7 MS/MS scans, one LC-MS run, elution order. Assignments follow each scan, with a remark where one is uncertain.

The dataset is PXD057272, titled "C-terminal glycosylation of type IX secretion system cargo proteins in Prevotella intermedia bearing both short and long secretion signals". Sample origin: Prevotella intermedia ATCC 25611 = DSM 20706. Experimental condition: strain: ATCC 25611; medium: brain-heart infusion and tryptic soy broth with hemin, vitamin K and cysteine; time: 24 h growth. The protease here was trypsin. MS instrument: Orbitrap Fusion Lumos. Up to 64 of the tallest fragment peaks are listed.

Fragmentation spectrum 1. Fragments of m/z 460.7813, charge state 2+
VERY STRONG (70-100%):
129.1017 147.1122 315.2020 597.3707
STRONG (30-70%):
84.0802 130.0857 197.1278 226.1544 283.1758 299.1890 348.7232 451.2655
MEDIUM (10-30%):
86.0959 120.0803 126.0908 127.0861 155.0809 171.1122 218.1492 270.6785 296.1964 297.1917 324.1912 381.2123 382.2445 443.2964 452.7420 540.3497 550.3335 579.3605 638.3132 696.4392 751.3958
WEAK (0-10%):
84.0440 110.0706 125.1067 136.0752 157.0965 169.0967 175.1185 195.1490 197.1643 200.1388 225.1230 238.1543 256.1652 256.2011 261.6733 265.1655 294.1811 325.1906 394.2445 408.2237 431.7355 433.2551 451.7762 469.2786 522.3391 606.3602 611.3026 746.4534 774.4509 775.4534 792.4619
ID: (-18.01)-ELVGPKPAK
Confidence: 75%
Other contenders: none found
Explained peaks: 84.0440 a(1), 84.0802 immonium K-NH3, 86.0959 immonium L/I, 127.0861 internal GP-CO, 129.1017 y(1)-H2O, 130.0857 y(1)-NH3, 147.1122 y(1), 155.0809 internal GP, 157.0965 internal VG, 169.0967 internal PA, 197.1278 a(2), 200.1388 y(2)-H2O, 218.1492 y(2), 225.1230 b(2), 226.1544 internal PK, 270.6785 y(5)²⁺, 283.1758 internal GPK, 296.1964 a(3), 297.1917 y(3)-H2O, 299.1890 y(6)²⁺, 315.2020 y(3), 324.1912 b(3), 348.7232 y(7)²⁺, 381.2123 b(4), 382.2445 internal VGPK, 394.2445 internal PKPA, 443.2964 y(4), 451.7762 precursor-H2O²⁺, 540.3497 y(5), 597.3707 y(6), 606.3602 b(6), 696.4392 y(7), 746.4534 a(8), 774.4509 b(8)

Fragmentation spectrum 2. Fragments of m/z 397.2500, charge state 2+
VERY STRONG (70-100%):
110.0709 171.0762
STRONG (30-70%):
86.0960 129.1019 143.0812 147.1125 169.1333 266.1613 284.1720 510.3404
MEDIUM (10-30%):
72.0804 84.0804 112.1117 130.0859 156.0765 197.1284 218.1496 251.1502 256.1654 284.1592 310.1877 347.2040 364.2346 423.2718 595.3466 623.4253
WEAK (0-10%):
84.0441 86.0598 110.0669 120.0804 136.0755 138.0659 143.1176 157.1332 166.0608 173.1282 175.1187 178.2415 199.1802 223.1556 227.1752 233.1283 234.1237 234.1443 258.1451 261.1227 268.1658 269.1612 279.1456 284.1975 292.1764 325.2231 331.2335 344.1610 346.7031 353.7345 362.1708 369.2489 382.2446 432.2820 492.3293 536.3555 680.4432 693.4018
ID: (+26.02)-SGLIIHK
Confidence: 75%
Other contenders: none found
Explained peaks: 84.0804 immonium K-NH3, 86.0598 a(1), 86.0960 immonium L/I, 110.0709 immonium H, 129.1019 y(1)-H2O, 130.0859 y(1)-NH3, 143.0812 a(2), 147.1125 y(1), 171.0762 b(2), 199.1802 internal LI-CO, 223.1556 internal IH-CO, 227.1752 internal LI, 251.1502 internal IH, 256.1654 a(3), 266.1613 y(2)-H2O, 284.1592 b(3), 284.1720 y(2), 284.1975 internal GLI, 364.2346 internal IIH, 492.3293 y(4)-H2O, 510.3404 y(4), 623.4253 y(5), 680.4432 y(6)

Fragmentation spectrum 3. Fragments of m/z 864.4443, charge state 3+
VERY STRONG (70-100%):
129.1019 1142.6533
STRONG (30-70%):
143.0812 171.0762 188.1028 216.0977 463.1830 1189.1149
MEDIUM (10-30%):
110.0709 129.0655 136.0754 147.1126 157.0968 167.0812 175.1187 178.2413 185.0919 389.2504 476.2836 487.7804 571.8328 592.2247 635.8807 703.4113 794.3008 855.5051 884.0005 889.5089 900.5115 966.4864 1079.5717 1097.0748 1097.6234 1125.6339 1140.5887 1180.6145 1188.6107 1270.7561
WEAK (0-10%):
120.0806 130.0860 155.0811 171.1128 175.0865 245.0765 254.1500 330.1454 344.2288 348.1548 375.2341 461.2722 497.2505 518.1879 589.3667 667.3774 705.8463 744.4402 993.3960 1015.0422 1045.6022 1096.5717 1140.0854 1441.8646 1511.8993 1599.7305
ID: RVEALTGKHC(+57.02)EETLYALEDTVR isolated at M+1
Confidence: 80%
Other contenders: none found
Explained peaks: 110.0709 immonium H, 120.0806 b(2)-NH3²⁺, 136.0754 immonium Y, 175.1187 y(1), 375.2341 y(3), 487.7804 b(9)-H2O²⁺, 705.8463 b(12)²⁺, 855.5051 b(8), 966.4864 y(8), 1079.5717 y(9), 1180.6145 y(10)

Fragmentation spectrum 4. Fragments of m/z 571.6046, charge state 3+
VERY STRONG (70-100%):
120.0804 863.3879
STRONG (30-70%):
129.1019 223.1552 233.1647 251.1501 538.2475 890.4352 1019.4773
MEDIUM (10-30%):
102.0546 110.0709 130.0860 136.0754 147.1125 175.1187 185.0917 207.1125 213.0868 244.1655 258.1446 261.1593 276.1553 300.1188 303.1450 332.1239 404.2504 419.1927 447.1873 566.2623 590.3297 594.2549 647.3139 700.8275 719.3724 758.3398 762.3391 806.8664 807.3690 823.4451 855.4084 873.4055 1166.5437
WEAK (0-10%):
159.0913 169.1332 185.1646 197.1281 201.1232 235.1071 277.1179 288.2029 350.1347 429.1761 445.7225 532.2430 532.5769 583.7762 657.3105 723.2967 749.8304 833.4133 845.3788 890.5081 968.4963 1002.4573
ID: VPDSFFEGNEWKEK isolated at M+1
Confidence: 99%
Other contenders: none found
Explained peaks: 102.0546 immonium E, 120.0804 immonium F, 129.1019 y(1)-H2O, 130.0860 y(1)-NH3, 147.1125 y(1), 159.0913 immonium W, 169.1332 a(2), 197.1281 b(2), 258.1446 y(2)-H2O, 276.1553 y(2), 300.1188 internal PDS, 332.1239 internal DSF-H2O, 350.1347 internal DSF, 404.2504 y(3), 445.7225 y(7)²⁺, 447.1873 internal PDSF, 538.2475 y(13)³⁺, 583.7762 y(9)²⁺, 590.3297 y(4), 594.2549 internal PDSFF, 657.3105 y(10)²⁺, 700.8275 y(11)²⁺, 719.3724 y(5), 723.2967 internal PDSFFE, 749.8304 y(12)-NH3²⁺, 758.3398 y(12)²⁺, 806.8664 y(13)²⁺, 807.3690 y(13)²⁺ isotope, 833.4133 y(6), 873.4055 y(7)-NH3, 890.4352 y(7), 1002.4573 y(8)-NH3, 1019.4773 y(8), 1166.5437 y(9)

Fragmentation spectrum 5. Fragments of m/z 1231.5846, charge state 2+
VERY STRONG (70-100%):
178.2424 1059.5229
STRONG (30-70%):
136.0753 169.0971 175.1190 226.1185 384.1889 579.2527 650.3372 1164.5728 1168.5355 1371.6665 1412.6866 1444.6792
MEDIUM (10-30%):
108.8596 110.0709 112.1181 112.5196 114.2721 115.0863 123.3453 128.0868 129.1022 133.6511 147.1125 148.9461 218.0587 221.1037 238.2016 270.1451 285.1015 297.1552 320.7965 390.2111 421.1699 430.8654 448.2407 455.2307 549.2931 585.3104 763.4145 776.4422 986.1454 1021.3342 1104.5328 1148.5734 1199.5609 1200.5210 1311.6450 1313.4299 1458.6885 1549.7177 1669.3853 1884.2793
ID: ATYDPATN(+0.98)TLTFDNATITTTAEK isolated at M+1
Confidence: 90%
Other contenders: none found
Explained peaks: 129.1022 y(1)-H2O, 136.0753 immonium Y, 147.1125 y(1), 448.2407 y(4), 549.2931 y(5), 650.3372 y(6), 763.4145 y(7), 1164.5728 y(11), 1311.6450 y(12), 1412.6866 y(13)

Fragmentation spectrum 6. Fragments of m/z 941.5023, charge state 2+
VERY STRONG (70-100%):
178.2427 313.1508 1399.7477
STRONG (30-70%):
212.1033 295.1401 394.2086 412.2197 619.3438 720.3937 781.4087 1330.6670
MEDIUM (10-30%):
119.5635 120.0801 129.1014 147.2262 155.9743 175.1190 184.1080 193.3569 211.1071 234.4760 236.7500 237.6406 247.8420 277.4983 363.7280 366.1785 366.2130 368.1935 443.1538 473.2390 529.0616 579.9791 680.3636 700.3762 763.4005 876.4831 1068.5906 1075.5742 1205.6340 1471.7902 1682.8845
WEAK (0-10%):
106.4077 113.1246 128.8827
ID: PNTVAPPSIEGVTPFLDK
Confidence: 90%
Other contenders: none found
Explained peaks: 120.0801 immonium F, 129.1014 y(1)-H2O, 184.1080 a(2), 212.1033 b(2), 295.1401 b(3)-H2O, 313.1508 b(3), 394.2086 b(4)-H2O, 412.2197 b(4), 473.2390 internal PFLD, 619.3438 y(5), 700.3762 y(13)²⁺, 720.3937 y(6), 876.4831 y(8), 1205.6340 y(11), 1399.7477 y(13)

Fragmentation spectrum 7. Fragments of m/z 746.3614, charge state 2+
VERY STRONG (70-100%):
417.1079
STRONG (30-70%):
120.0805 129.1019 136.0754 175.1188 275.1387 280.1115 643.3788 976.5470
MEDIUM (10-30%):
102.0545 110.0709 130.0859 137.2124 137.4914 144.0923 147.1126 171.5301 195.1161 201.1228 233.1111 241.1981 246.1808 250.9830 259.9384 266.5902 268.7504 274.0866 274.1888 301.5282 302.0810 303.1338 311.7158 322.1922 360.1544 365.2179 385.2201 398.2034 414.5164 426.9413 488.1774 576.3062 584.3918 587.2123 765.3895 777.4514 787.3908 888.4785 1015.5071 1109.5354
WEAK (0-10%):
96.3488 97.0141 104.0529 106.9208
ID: (+26.02)-C(+57.02)DDVAQGLIEAFK
Confidence: 85%
Other contenders: none found
Explained peaks: 102.0545 immonium E, 120.0805 immonium F, 129.1019 y(1)-H2O, 130.0859 y(1)-NH3, 147.1126 y(1), 274.0866 a(2), 302.0810 b(2), 365.2179 y(3), 417.1079 b(3), 587.2123 b(5), 777.4514 y(7), 888.4785 y(8)-NH3, 976.5470 y(9)